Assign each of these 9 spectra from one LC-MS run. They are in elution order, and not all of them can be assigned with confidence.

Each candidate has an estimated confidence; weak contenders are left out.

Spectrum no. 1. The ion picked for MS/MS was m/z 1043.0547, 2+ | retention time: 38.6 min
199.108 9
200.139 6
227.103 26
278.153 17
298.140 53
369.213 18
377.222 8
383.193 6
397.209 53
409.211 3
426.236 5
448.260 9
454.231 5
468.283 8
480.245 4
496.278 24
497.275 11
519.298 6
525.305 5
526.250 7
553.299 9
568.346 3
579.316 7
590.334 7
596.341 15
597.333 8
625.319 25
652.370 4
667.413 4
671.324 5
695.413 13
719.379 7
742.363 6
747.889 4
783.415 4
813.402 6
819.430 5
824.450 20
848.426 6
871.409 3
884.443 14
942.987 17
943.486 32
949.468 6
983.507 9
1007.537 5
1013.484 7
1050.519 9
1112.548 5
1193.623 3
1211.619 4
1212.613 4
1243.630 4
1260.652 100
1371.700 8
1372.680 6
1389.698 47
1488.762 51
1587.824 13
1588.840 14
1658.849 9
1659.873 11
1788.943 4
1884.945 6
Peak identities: {"199.108": "int PE-CO", "200.139": "b2", "227.103": "int PE", "278.153": "y2", "298.140": "int PEA", "377.222": "y3", "397.209": "int PEAV", "409.211": "b4-NH3", "426.236": "b4", "448.260": "y4", "480.245": "b5-NH3", "496.278": "int PEAVV", "497.275": "b5", "519.298": "y5", "568.346": "a6", "579.316": "b6-NH3", "590.334": "y6", "596.341": "b6", "625.319": "int PEAVVE", "667.413": "a7", "671.324": "int PLTTEE", "695.413": "b7", "719.379": "y7", "747.889": "b14(2+)", "783.415": "b15(2+)", "824.450": "b8", "848.426": "y8", "942.987": "y18(2+)", "943.486": "y18(2+) iso1", "949.468": "y9", "1050.519": "y10", "1243.630": "y12-NH3", "1260.652": "y12", "1372.680": "y13-NH3", "1389.698": "y13", "1488.762": "y14", "1587.824": "y15", "1588.840": "y15 iso1", "1788.943": "b18-H2O"}
Assignment: AKPEAVVEPLTTEEAAAVMK picked at isotope +1 0.99

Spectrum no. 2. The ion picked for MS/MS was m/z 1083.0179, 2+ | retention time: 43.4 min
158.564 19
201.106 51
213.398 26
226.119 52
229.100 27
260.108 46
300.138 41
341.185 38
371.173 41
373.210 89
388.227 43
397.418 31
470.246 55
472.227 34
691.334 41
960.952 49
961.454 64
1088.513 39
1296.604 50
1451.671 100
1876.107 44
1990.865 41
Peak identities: {"226.119": "b2-H2O", "300.138": "int PMA", "341.185": "b3", "373.210": "y3", "470.246": "int PMAAV", "472.227": "b4", "960.952": "y17(2+)", "961.454": "y17(2+) iso1", "1088.513": "y9", "1451.671": "y12"}
Assignment: DKPMAAVFDTAFHQTMPEK picked at isotope +1 0.90

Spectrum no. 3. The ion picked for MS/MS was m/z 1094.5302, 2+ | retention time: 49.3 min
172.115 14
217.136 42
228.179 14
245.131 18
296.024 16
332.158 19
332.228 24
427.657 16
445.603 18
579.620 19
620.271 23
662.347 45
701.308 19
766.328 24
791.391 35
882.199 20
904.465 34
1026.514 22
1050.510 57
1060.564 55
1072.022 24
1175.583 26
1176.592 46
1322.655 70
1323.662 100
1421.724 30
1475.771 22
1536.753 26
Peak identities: {"217.136": "a2", "245.131": "b2", "332.158": "b3", "332.228": "y3", "662.347": "y6", "791.391": "y7", "904.465": "y8", "1060.564": "y10", "1175.583": "y11", "1176.592": "y11 iso1", "1322.655": "y12", "1323.662": "y12 iso1", "1421.724": "y13"}
Assignment: MLSGDFNVFDGVIETNDGKK picked at isotope +2 0.90; or MLSGDFN[+0.9840]VFDGVIETNDGKK picked at isotope +1 0.10

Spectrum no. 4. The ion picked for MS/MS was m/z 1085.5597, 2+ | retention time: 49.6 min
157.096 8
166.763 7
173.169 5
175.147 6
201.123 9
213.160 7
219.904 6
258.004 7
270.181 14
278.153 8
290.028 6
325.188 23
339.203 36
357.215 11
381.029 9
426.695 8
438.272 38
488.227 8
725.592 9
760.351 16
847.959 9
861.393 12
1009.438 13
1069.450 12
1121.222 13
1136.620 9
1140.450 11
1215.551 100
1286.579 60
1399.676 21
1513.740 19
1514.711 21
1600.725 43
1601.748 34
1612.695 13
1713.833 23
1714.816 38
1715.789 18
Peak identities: {"157.096": "b2", "201.123": "int IS", "213.160": "int VI", "270.181": "b3", "278.153": "y2", "339.203": "b4-H2O", "357.215": "b4", "438.272": "b5-H2O", "760.351": "y6", "861.393": "y7", "1215.551": "y10", "1286.579": "y11", "1399.676": "y12", "1513.740": "y13", "1600.725": "y14", "1713.833": "y15"}
Assignment: GVISVLSNIAPQETHDMVMK picked at isotope +1 0.98

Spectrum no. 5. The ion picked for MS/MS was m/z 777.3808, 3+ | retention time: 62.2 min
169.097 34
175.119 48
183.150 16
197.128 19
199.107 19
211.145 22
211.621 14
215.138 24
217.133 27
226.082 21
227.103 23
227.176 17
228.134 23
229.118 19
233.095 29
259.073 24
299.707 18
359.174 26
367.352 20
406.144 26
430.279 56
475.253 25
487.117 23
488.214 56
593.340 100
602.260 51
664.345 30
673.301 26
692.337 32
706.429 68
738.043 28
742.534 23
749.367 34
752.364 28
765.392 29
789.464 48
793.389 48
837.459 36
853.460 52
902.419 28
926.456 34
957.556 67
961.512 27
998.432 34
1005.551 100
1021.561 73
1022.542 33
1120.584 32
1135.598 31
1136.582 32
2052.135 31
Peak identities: {"175.119": "y1", "259.073": "b2-H2O", "359.174": "int PFN", "406.144": "b3-H2O", "430.279": "y4", "488.214": "int PFNE", "593.340": "y5", "602.260": "int PFNEN", "706.429": "y6", "837.459": "y7", "1005.551": "y9"}
Assignment: EM[+15.9949]FLNAPFNENPAMLYAAIR picked at isotope +2 0.70; or EMFLNAPFNENPAM[+15.9949]LYAAIR picked at isotope +2 0.15

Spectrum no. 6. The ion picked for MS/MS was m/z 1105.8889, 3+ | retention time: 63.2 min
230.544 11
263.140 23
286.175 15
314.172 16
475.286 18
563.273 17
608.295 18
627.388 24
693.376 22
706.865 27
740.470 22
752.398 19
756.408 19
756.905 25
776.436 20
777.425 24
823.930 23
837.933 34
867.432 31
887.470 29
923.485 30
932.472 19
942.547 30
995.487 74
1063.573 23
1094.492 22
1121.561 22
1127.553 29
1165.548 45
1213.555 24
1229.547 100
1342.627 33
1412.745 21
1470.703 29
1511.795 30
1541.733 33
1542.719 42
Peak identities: {"263.140": "int YV", "475.286": "y4", "627.388": "b6", "706.865": "b13(2+)", "740.470": "b7", "752.398": "y6", "756.408": "b14(2+)", "756.905": "b14(2+) iso1", "837.933": "b15(2+)", "867.432": "y7", "887.470": "b16(2+)", "942.547": "b9", "995.487": "y9", "1165.548": "y11-CH4SO", "1229.547": "y11", "1342.627": "y12", "1412.745": "b13", "1470.703": "y13", "1511.795": "b14", "1541.733": "y14"}
Assignment: KKDLAAIAMSYGYVYVAQISM[+15.9949]GADYNQTVK picked at isotope +1 0.90

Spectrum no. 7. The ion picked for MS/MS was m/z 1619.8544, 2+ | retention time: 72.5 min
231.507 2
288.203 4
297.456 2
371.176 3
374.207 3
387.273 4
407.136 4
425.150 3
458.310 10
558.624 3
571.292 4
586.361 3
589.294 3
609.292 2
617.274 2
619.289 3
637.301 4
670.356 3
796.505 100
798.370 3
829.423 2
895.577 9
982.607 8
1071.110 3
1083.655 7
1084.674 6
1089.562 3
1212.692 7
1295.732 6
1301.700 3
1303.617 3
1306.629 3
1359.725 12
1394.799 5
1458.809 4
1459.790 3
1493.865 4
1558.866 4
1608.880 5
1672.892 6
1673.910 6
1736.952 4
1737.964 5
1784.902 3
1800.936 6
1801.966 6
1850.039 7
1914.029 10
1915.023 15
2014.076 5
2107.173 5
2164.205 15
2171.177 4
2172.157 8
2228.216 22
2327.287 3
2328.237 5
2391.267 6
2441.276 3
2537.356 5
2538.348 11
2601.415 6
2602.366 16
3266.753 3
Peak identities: {"288.203": "y2", "371.176": "int C[+57.0215]PL", "374.207": "int PLY", "387.273": "y3", "407.136": "int YTC[+57.0215]-H2O", "425.150": "int YTC[+57.0215]", "458.310": "y4", "619.289": "b5-H2O", "637.301": "b5", "796.505": "y7", "829.423": "b7-H2O", "895.577": "y8", "982.607": "y9", "1083.655": "y10", "1212.692": "y11", "1295.732": "y12-CH4SO", "1359.725": "y12", "1394.799": "y13-CH4SO", "1458.809": "y13", "1493.865": "y14-CH4SO", "1672.892": "y15", "1736.952": "y16-CH4SO", "1737.964": "y16-CH4SO iso1", "1800.936": "y16", "1850.039": "y17-CH4SO", "1914.029": "y17", "1915.023": "y17 iso1", "2107.173": "y20-CH4SO", "2164.205": "y21-CH4SO", "2171.177": "y20", "2228.216": "y21", "2391.267": "y22", "2601.415": "y24"}
Assignment: IVYTC[+57.0215]PLYGGTVLQDVVM[+15.9949]ETSVPQIAVLR picked at isotope +1 0.95

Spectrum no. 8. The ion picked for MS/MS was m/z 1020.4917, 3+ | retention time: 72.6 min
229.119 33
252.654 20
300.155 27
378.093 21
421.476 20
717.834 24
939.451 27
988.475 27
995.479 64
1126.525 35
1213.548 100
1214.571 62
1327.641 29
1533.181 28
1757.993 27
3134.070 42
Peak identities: {"229.119": "b2", "300.155": "b3", "995.479": "y9", "1126.525": "y10", "1213.548": "y11"}
Assignment: DLAAIAM[+15.9949]SYGYVYVAQISMGADYNQTVK picked at isotope +1 0.60; or anything else 0.40

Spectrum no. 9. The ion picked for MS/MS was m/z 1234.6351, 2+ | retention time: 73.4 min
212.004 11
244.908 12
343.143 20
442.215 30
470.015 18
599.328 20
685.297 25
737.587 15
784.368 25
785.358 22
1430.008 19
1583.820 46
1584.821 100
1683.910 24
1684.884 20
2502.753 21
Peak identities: {"343.143": "int PMN", "442.215": "int PMNV", "599.328": "y5", "685.297": "b7", "784.368": "b8", "1583.820": "y15", "1584.821": "y15 iso1"}
Assignment: AGDPMNVVVPTGNFGNILAAFYAK picked at isotope +2 0.60; or anything else 0.40

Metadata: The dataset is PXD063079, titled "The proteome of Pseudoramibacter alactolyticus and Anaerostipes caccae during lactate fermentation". Species in the dataset: Anaerostipes caccae and Pseudoramibacter alactolyticus. Proteomics of the chain-elongating bacteria Pseudoramibacter alactolyticus and Anaerostipes caccae grown on lactate with added acetate. For P. alactolyticus, the effect of leaving out acetate on the soluble proteome was also tested by comparing cultures grown on lactate with and without acetate. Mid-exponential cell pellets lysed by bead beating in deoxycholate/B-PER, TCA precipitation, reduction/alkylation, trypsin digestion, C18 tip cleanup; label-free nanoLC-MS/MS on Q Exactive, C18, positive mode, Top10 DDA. Sample details: material: cells; time: mid-exponential phase. Protease: trypsin. MS instrument: Q Exactive | fragmentation: HCD.